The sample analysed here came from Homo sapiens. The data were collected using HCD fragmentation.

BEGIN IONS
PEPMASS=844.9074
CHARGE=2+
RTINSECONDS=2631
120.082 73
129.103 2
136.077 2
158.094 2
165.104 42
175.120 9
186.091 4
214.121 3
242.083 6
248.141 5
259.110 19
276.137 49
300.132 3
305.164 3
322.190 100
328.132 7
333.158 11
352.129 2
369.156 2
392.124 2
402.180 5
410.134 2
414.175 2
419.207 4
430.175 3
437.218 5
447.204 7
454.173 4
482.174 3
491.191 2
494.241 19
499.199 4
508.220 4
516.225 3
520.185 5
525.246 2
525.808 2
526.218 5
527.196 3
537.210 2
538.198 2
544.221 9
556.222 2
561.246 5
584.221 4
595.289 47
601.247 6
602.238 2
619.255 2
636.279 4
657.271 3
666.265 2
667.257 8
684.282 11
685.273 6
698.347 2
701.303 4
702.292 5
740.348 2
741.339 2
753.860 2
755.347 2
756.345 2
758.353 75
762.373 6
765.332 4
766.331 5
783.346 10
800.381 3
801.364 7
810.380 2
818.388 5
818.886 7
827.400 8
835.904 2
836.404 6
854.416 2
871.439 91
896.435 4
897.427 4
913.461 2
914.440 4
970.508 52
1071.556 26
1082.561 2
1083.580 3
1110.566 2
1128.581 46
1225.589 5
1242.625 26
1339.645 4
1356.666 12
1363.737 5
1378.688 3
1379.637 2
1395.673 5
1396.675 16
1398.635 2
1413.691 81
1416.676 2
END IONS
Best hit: FQGNNGTVLYTGDFR, confident
PTMs: none; Formula: C75H109N21O24; Share of listed intensity explained: 78%; Bonds covered: 13 of 14; Protein: Protein artemis (DCLRE1C, Q96SD1); Location: 124-138; Observed mass: 1687.800 Da; Order taken from the database: F1-Q2
Annotation: immonium F at 120.082, immonium Y at 136.077, y(1)-NH3 at 158.094, y(1) at 175.120, a(2) at 248.141, b(2)-NH3 at 259.110, b(2) at 276.137, int(QGN) at 300.132, a(3) at 305.164, y(2) at 322.190, b(3) at 333.158, int(QGNN) at 414.175, y(3)-H2O at 419.207, b(4)-NH3 at 430.175, y(3) at 437.218, b(4) at 447.204, y(4) at 494.241, b(5)-NH3 at 544.221, b(5) at 561.246, y(5) at 595.289, b(6)-NH3 at 601.247, y(13)-H2O++ at 698.347, b(7)-H2O at 701.303, b(7)-NH3 at 702.292, y(6)-H2O at 740.348, y(6) at 758.353, y(14)-H2O++ at 762.373, b(8)-H2O at 800.381, b(8)-NH3 at 801.364, b(8) at 818.388, p-H2O++ at 835.904, p-NH3++ at 836.404, y(7)-NH3 at 854.416, y(7) at 871.439, b(9)-H2O at 913.461, b(9)-NH3 at 914.440, y(8) at 970.508, y(9) at 1071.556, y(10)-H2O at 1110.566, y(10) at 1128.581, y(11)-NH3 at 1225.589, y(11) at 1242.625, y(12)-NH3 at 1339.645, y(12) at 1356.666, y(13)-H2O at 1395.673, y(13) at 1413.691